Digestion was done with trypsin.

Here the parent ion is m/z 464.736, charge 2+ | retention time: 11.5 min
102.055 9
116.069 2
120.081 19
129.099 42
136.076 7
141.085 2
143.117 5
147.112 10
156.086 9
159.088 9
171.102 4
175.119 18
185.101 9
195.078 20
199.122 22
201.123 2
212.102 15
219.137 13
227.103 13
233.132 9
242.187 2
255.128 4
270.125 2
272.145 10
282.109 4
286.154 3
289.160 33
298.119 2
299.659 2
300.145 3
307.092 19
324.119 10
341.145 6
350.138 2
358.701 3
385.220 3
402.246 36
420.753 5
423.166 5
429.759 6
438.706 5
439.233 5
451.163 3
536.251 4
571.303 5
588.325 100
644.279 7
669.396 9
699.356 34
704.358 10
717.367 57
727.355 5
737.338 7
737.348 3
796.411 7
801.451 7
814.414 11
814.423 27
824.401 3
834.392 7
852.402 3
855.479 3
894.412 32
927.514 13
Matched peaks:
y1 +R	175.119
y2 +N	289.160
y3 +I	402.246
y4 +W	588.325
y5 +E	717.367
y6 +P	814.423
b2 +NP	212.102
b3 +E	341.145
y3-NH3	385.220
y4-NH3	571.303
y4-NH3++	286.154
y5-H2O	699.356
y6-H2O	796.411
b2-NH3	195.078
b3-NH3	324.119
internal PE	227.103
immonium E	102.055
Top hit: NPEWINR
Est. probability: 99%
Lower-ranked matches: none found
Modifications: none | Share of listed intensity explained: 51% | Bonds covered: 6 of 6 | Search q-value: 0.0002 | Measured neutral mass: 927.457 Da